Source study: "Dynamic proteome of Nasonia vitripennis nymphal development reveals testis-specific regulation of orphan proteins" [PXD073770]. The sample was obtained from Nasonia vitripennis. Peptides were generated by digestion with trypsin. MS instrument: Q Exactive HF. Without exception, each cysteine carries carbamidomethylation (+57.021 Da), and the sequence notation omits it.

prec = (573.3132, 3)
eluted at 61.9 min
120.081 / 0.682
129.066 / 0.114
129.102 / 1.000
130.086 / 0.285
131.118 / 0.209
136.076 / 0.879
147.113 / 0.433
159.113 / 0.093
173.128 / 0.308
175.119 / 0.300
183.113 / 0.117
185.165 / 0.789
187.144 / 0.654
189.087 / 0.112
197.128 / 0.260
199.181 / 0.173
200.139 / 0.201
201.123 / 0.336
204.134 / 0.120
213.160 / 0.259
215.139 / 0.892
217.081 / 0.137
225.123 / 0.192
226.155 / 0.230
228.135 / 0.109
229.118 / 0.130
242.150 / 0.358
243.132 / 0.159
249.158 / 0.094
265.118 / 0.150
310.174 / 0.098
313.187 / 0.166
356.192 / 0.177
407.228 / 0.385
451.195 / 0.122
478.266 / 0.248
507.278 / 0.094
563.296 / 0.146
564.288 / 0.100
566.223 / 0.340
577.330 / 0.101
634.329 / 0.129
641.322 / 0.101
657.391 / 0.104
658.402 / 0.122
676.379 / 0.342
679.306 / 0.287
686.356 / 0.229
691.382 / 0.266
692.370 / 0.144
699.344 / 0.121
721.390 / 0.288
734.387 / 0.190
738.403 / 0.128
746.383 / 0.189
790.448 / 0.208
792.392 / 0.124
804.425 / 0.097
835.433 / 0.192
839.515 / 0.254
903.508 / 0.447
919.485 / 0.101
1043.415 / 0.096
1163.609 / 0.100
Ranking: {"EIPKSPFEVNVAPYK": "very strong"}
Calculated mass: 1716.9087 Da
Share of listed intensity explained: 39%
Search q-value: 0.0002
Order taken from the database: E1-I2, P3-S5, P6-F7
Assignments: 120.081 (F immonium); 129.102 (y1-H2O); 130.086 (y1-NH3); 136.076 (Y immonium); 147.113 (y1); 215.139 (a2); 225.123 (b2-H2O); 243.132 (b2); 310.174 (y2); 313.187 (PKS internal); 407.228 (y3); 478.266 (y4); 577.330 (y5); 691.382 (y6); 738.403 (y13²⁺); 790.448 (y7); 919.485 (y8); 1163.609 (y10)